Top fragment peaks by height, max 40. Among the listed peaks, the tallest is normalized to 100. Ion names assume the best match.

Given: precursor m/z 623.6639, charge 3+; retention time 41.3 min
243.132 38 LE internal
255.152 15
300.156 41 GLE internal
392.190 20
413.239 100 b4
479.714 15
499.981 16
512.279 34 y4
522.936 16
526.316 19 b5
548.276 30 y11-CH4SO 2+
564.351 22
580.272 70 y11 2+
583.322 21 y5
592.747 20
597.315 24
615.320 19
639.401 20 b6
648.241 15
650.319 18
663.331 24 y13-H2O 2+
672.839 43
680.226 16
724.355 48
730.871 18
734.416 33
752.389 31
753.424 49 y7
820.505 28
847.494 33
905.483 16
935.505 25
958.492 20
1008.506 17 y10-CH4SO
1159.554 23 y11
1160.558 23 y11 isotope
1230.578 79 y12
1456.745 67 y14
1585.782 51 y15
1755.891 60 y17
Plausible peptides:
  IGLELLASDGM[+15.9949]GLAHDLK	0.99
Molecular formula: C81H137N21O27S; Backbone bonds with an ion: 9 of 17; Order not fixed by the main ion series: G2-L3, S8-M11, G12-L13, H15-K18

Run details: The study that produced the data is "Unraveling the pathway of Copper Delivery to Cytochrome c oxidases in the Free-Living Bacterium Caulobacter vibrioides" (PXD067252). Taxon: Caulobacter vibrioides NA1000. Sample conditions: strain: NA1000; material: whole cells. Digestion: trypsin. Source instrument: timsTOF Pro.